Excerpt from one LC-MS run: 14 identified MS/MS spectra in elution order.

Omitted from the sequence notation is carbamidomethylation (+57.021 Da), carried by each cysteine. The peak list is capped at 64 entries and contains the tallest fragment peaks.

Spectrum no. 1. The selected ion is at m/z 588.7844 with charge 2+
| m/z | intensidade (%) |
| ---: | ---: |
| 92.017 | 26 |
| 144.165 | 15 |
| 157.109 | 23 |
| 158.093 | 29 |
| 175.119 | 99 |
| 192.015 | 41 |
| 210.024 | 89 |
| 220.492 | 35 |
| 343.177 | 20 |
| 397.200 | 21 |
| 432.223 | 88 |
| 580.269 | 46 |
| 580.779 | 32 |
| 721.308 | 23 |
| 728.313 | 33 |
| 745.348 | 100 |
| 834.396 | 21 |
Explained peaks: y1-H2O 157.109, y1-NH3 158.093, y1 175.119, b3 343.177, y3 432.223, p-NH3++ 580.269, y6 721.308, b7-NH3 728.313, b7 745.348, y7 834.396
Candidate sequences: {"RGELSSDQER": "highly likely"}
Modifications: none; Elemental formula: C45H77N17O20; Protein: Phosphoenolpyruvate carboxylase (ppc, Q97QX6); Measured neutral mass: 1175.554 Da

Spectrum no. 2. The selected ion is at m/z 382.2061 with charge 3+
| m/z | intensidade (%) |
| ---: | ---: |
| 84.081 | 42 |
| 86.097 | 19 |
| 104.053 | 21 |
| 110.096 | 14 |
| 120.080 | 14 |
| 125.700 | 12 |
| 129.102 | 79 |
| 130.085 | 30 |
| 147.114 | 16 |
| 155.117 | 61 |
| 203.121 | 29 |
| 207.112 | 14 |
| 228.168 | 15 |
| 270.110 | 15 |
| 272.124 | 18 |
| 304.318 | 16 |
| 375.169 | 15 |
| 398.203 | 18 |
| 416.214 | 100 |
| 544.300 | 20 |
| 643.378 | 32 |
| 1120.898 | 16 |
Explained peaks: imm. K-NH3 84.081, imm. M 104.053, y1-H2O 129.102, y1-NH3 130.085, y1 147.114, a2 203.121, int(PGD) 270.110, int(DGV) 272.124, y4-H2O 398.203, y4 416.214, y5 544.300, y6 643.378
Candidate sequences: {"VMDGVVKPGDK": "highly likely"}
Modifications: none; Elemental formula: C49H85N13O16S; Protein: Elongation factor 4 (lepA, Q97QK5); Measured neutral mass: 1143.596 Da

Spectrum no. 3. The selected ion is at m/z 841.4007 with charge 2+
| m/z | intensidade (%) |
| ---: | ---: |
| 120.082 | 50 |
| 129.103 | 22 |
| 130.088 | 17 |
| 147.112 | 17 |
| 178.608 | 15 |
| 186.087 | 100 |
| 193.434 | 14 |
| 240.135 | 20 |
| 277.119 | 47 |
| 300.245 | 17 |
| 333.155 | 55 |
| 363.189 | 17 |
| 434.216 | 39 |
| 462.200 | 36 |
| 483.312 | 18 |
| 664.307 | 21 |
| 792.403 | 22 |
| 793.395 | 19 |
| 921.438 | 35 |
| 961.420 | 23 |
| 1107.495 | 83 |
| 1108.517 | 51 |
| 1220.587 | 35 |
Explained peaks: imm. F 120.082, y1-H2O 129.103, y1-NH3 130.088, y1 147.112, b2 186.087, b3 333.155, y3 363.189, y4 434.216, b4 462.200, y6 664.307, y7 792.403, y8 921.438, y10 1107.495, y11 1220.587
Candidate sequences: {"ANFEIGEEKTEASEK": "almost certain"}
Modifications: none; Elemental formula: C71H112N18O29; Protein: Serine/threonine-protein kinase StkP (stkP, Q97PA9); Measured neutral mass: 1680.787 Da

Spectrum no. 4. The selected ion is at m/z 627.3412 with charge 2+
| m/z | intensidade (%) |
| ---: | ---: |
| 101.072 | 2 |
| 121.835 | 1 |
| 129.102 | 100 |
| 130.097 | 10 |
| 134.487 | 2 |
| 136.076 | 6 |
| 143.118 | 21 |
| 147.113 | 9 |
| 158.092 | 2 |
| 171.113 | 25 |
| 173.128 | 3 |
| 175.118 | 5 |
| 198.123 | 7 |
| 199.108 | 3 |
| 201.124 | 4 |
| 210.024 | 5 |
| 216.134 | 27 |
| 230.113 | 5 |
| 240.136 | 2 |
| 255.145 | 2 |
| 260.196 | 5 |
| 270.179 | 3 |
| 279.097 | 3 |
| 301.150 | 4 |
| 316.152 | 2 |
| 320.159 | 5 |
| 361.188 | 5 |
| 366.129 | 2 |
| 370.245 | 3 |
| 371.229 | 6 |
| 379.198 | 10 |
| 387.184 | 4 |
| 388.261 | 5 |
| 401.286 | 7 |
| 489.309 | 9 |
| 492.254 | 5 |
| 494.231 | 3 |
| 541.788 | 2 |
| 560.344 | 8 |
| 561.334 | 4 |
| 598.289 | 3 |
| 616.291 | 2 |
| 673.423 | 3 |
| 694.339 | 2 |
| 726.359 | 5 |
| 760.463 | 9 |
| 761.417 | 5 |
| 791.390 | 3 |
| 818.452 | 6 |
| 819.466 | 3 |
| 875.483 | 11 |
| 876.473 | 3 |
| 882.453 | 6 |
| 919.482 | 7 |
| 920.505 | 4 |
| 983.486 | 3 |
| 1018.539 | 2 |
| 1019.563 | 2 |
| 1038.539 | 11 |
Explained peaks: imm. Q 101.072, y1-H2O 129.102, imm. Y 136.076, y1 147.113, b2-H2O 198.123, b2-NH3 199.108, b2 216.134, y2 260.196, int(ATQ) 301.150, int(DSL) 316.152, b3-H2O 361.188, int(YDS) 366.129, y3-H2O 370.245, y3-NH3 371.229, b3 379.198, int(DSLA) 387.184, y3 388.261, y4 489.309, b4 494.231, y5 560.344, y6 673.423, b6 694.339, y7 760.463, y8 875.483, y9 1038.539
Candidate sequences: {"SKYDSLATQIK": "almost certain"}
Modifications: none; Elemental formula: C55H92N14O19; Protein: Mid-cell-anchored protein Z (mapZ, Q8DR55); Measured neutral mass: 1252.668 Da

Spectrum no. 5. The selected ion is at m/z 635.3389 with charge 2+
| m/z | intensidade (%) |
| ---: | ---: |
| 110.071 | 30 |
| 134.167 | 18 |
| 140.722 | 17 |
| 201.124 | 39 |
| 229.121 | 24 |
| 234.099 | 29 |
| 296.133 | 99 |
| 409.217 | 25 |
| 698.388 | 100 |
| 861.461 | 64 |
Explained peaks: imm. H 110.071, b3 296.133, b4 409.217, y7 698.388, y8 861.461
Candidate sequences: {"GTHIYPGVNVGR": "highly likely"}
Modifications: none; Elemental formula: C56H88N18O16; Protein: Large ribosomal subunit protein bL27 (rpmA, P66135); Measured neutral mass: 1268.663 Da

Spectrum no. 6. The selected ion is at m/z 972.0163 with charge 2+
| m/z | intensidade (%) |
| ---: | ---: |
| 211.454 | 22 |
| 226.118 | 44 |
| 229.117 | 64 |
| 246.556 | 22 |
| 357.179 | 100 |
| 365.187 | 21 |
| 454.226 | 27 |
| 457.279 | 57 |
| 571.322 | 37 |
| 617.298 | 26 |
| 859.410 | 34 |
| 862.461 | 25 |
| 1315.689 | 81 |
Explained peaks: int(PQ) 226.118, b2 229.117, b3 357.179, y4 457.279, y5 571.322, y7 862.461, y11 1315.689
Candidate sequences: {"VEQIGTPQEVYKNPVNK": "highly likely"}
Modifications: none; Elemental formula: C86H139N23O28; Protein: Sugar ABC transporter, ATP-binding protein (msmK, A0A0H2UQW6); Measured neutral mass: 1942.018 Da

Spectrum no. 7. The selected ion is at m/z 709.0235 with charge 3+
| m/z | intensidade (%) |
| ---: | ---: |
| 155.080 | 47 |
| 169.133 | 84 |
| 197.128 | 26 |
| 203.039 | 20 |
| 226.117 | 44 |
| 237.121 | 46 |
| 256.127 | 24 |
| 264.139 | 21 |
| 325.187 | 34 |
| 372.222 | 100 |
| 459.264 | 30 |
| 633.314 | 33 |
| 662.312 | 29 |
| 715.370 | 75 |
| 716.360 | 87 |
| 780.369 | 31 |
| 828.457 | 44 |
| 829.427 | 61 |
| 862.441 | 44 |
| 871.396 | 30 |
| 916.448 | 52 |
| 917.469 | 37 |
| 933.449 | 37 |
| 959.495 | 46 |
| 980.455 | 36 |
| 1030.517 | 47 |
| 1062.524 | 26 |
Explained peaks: int(PVQ) 325.187, y3 372.222, y7 715.370, y8 828.457, y16-NH3++ 871.396, y9 959.495, y10 1030.517
Candidate sequences: {"LGPVQYEGNHAMLGAQSPQK": "highly likely"}
Modifications: none; Elemental formula: C92H145N27O29S; Protein: ATP-dependent zinc metalloprotease FtsH (ftsH, O69076); Measured neutral mass: 2124.049 Da

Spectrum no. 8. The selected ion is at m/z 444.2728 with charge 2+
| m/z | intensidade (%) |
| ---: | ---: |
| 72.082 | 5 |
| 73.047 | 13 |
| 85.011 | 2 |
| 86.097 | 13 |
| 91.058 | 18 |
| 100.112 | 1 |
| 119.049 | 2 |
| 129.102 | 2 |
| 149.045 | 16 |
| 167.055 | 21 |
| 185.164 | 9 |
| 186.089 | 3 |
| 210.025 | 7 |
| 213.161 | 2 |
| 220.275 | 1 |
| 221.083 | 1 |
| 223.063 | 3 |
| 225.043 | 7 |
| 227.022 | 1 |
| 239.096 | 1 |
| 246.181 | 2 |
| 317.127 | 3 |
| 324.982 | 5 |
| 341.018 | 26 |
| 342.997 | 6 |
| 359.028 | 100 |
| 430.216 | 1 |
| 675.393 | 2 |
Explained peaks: imm. V 72.082, imm. L/I 86.097, y1-H2O 129.102, a2 185.164, b2 213.161, y2 246.181, y6 675.393
Candidate sequences: {"LVANMLVK": "highly likely"}
Modifications: none; Elemental formula: C40H74N10O10S; Protein: Putative ribose-phosphate pyrophosphokinase 2 (prs2, P65241); Measured neutral mass: 886.531 Da

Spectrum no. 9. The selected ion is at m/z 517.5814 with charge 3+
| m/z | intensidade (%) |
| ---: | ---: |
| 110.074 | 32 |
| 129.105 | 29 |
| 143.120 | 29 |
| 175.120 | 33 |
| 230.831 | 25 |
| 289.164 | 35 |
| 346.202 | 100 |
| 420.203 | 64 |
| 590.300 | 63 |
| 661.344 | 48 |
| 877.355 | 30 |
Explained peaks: y1 175.120, y3 289.164, y4 420.203, y6 590.300, y7 661.344
Candidate sequences: {"EDM(+15.99)KEQLAGLMGGR": "highly likely"}
Modifications: oxidation on M3; Elemental formula: C62H107N19O23S2; Protein: ATP-dependent zinc metalloprotease FtsH (ftsH, O69076); Measured neutral mass: 1549.722 Da

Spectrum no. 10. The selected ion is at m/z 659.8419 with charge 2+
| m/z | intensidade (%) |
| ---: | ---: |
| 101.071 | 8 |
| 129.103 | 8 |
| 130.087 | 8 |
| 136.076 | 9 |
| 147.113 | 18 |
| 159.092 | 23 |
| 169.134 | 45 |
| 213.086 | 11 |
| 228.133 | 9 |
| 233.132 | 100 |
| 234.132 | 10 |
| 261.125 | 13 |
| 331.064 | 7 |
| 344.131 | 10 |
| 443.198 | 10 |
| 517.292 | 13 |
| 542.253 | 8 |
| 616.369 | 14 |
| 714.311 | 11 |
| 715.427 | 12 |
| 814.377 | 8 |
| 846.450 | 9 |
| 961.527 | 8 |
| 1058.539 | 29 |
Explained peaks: y1-NH3 130.087, y1 147.113, int(PD) 213.086, a2 233.132, b2 261.125, y5 517.292, y6 616.369, y7 715.427, y10 1058.539
Candidate sequences: {"M(+15.99)LPDMVVGDVVK": "highly likely"}
Modifications: oxidation on M1; Elemental formula: C57H99N13O18S2; Protein: DNA topoisomerase 1 (topA, A0A0H2UQH1); Measured neutral mass: 1317.669 Da

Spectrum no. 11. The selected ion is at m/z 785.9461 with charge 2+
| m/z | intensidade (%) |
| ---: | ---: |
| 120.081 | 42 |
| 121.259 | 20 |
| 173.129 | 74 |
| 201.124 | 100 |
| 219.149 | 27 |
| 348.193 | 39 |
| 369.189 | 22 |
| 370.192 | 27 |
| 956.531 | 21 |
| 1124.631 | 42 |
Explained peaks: imm. F 120.081, a2 173.129, b2 201.124, b3 348.193, y9 956.531, y11 1124.631
Candidate sequences: {"TVFVPAPNVDSAILK": "highly likely"}
Modifications: none; Elemental formula: C73H119N17O21; Protein: Ribosomal RNA small subunit methyltransferase A (rsmA, Q97NN5); Measured neutral mass: 1569.878 Da

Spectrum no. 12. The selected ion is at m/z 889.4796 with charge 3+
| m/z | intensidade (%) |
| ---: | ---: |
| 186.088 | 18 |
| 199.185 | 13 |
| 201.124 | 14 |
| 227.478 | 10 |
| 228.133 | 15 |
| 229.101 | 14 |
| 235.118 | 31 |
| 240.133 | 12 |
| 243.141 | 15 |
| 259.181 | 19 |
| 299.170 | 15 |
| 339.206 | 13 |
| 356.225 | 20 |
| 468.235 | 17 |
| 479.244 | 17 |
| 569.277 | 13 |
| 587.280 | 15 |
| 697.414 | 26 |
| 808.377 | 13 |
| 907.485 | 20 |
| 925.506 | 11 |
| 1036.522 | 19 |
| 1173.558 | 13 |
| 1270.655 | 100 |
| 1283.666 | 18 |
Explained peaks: y2-NH3 201.124, int(NL) 228.133, int(PH) 235.118, y5++ 240.133, b2 243.141, b3-NH3 339.206, b3 356.225, int(PMVGTT) 587.280, b6 697.414, y9 907.485, b8 925.506, y10 1036.522, y11 1173.558, y12 1270.655, b12 1283.666
Candidate sequences: {"KNLIEVPMVGTTIPHEVLSEFGGAK": "highly likely"}
Modifications: none; Elemental formula: C120H196N30O36S; Protein: Small ribosomal subunit protein uS5 (rpsE, P66581); Measured neutral mass: 2665.417 Da

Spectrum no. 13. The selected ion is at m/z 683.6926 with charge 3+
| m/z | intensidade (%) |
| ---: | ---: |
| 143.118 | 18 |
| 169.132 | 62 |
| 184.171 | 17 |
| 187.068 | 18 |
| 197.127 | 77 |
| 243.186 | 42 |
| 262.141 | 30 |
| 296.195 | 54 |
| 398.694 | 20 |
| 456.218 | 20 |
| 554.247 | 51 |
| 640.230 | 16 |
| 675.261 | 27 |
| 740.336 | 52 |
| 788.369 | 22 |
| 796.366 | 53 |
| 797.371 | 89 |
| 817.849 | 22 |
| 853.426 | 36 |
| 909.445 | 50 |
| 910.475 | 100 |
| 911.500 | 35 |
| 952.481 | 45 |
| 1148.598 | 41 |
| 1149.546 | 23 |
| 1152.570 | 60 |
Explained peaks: y2 262.141, int(PVV) 296.195, y4 554.247, b7 675.261, y6 740.336, b8 788.369, y7 853.426, y8 952.481, y10 1148.598
Candidate sequences: {"TADQAGMIIPVVISVYEDK": "highly likely"}
Modifications: none; Elemental formula: C91H149N21O30S; Protein: Large ribosomal subunit protein uL11 (rplK, Q97RZ6); Measured neutral mass: 2048.056 Da

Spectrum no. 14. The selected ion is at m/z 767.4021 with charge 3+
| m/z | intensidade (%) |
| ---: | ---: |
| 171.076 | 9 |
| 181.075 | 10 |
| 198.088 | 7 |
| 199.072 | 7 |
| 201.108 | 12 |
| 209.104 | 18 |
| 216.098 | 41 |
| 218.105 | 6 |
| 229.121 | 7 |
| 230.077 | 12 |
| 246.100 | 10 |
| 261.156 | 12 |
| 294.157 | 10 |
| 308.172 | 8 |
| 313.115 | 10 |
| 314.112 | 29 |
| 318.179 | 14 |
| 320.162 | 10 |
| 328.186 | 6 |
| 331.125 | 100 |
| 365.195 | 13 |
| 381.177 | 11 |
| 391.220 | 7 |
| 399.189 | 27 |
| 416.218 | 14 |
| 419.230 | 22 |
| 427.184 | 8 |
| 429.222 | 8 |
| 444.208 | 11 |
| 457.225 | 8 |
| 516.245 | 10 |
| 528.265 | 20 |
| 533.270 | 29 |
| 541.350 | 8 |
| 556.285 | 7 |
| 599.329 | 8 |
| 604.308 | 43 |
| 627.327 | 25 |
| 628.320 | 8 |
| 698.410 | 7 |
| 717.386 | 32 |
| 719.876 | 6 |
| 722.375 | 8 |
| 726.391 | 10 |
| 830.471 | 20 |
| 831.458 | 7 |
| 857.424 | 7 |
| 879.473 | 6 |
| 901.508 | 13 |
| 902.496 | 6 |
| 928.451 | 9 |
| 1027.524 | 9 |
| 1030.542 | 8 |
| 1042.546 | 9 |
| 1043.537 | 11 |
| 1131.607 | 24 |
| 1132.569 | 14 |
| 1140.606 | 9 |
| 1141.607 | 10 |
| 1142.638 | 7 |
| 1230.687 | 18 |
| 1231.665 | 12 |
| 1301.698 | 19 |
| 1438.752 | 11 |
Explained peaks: b2-H2O 198.088, b2-NH3 199.072, y4-H2O++ 201.108, int(HA) 209.104, b2 216.098, int(DI) 229.121, int(ND) 230.077, y2 261.156, int(GVH) 294.157, int(VHA) 308.172, b3-H2O 313.115, y3 318.179, int(VYG) 320.162, int(DIV) 328.186, b3 331.125, int(GVHA) 365.195, y4 419.230, b4-NH3 427.184, b4 444.208, y5-NH3 516.245, y5 533.270, y6 604.308, y7 717.386, y14++ 719.876, y8 830.471, y17++ 879.473, y9 901.508, y10 1030.542, y11 1131.607, y12 1230.687, y13 1301.698, y14 1438.752
Candidate sequences: {"TNDIVYGVHAVTEALLANTGNK": "almost certain"}
Modifications: none; Elemental formula: C100H162N28O34; Protein: RNA methyltransferase, TrmH family, group 3 (SP_1457, A0A0H2UQY3); Measured neutral mass: 2299.184 Da

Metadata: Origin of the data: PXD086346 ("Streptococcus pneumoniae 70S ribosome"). The material is from Streptococcus pneumoniae TIGR4. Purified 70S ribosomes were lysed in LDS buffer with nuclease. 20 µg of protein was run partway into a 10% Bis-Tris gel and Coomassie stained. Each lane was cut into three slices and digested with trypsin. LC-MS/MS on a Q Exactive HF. Sample conditions: strain: TIGR4; material: purified 70S ribosome; extract: in-gel trypsin digest, three gel slices. The proteins underwent trypsin digestion. The mass spectrometer used for acquisition was Q Exactive HF.